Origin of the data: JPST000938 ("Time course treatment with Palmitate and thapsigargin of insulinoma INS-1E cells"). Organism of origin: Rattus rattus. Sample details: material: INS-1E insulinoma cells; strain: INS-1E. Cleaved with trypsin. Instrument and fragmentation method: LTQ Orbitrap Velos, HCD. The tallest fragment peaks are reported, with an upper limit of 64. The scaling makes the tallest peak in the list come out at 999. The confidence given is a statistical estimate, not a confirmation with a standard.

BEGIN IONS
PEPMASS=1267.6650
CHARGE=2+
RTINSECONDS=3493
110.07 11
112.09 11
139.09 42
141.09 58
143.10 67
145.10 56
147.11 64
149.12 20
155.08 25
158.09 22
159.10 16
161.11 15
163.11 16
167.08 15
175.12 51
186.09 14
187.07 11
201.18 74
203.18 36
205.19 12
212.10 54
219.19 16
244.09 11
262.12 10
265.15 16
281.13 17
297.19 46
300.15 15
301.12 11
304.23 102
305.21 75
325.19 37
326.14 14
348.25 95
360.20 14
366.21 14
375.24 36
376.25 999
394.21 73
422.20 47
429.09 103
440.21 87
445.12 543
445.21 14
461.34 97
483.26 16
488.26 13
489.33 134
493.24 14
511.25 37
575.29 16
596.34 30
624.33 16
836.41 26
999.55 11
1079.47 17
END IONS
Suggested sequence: [iTRAQ8plex]-ALPGGLDAIITEGGENFSQGQR (prob. 0.90)
PTMs: an iTRAQ 8-plex tag on the N-terminus
Chemical formula: C102[13C]7H176N31[15N]O37
Precursor error: +3.0 ppm
Bonds covered: 9 of 21
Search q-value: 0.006
Protein match: ATP-binding cassette sub-family C member 8 (Abcc8, Q09429)
Precursor neutral mass: 2533.315 Da
Fragment assignments:
112.09	imm. R-NH3
155.08	internal PG
158.09	y1-NH3
175.12	y1
186.09	internal QG
187.07	internal DA
212.10	internal PGG
244.09	internal EN
262.12	internal NF
300.15	internal LDA
301.12	internal GEN
305.21	intact tag
325.19	internal LPGG
348.25	a1
360.20	y3
376.25	b1
440.21	internal PGGLD
461.34	a2
488.26	y4
489.33	b2
511.25	internal PGGLDA
575.29	y5
836.41	y7
999.55	b8
1079.47	y10